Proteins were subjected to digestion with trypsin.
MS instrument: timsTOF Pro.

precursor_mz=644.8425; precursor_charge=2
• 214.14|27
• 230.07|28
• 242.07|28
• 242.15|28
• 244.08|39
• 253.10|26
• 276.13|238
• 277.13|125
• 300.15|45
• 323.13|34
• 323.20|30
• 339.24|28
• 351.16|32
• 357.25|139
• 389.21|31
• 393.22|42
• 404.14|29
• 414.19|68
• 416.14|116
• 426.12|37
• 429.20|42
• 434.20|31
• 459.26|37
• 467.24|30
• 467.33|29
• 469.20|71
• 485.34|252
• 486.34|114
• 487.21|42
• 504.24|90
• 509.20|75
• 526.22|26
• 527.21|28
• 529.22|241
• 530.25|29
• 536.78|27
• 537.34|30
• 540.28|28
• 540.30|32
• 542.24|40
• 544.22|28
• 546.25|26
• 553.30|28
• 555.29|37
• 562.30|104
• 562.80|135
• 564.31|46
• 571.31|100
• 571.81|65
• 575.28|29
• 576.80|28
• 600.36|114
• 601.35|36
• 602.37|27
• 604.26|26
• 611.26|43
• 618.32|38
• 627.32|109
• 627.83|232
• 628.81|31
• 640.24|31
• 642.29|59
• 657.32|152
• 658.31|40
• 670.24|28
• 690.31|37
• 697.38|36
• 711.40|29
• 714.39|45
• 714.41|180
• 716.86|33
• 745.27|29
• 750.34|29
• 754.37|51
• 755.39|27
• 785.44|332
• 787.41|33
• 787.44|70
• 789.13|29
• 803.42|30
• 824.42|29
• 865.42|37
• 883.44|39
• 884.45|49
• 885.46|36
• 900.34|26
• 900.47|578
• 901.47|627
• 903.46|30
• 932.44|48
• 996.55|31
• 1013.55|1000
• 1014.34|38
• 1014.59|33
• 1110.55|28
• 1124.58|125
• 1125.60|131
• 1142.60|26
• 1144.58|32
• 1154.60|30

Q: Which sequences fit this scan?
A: {"FQLDANDKPLK": "99%"}

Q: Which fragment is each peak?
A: 1013.55 is y9 | 901.47 is y8 M+1 | 900.47 is y8 | 785.44 is y7 | 485.34 is y4 | 276.13 is b2 | 714.41 is y6 | 357.25 is y3 | 562.80 is y10-NH3 2+ | 1124.58 is b10-H2O | 416.14 is internal-DAND | 600.36 is y5 | 562.30 is y10-H2O 2+ | 571.31 is y10 2+ | 504.24 is b4 | 414.19 is internal-LDAN | 932.44 is b8 | 300.15 is internal-LDA | 487.21 is b4-NH3 | 393.22 is y7 2+ | 883.44 is y8-NH3 | 697.38 is y6-NH3 | 389.21 is b3 | 467.33 is y4-H2O | 575.28 is b5 | 242.15 is internal-QL

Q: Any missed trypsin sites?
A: No, none.

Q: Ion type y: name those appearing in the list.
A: y3, y4, y5, y6, y7, y8, y9 and y10.

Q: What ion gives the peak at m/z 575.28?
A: For m/z 575.28, the assignment is b5: the first 5 residues (FQLDA), charge 1+.

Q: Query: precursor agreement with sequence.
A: The theoretical value, m/z 644.8484, yields a relative error of -9.2 ppm.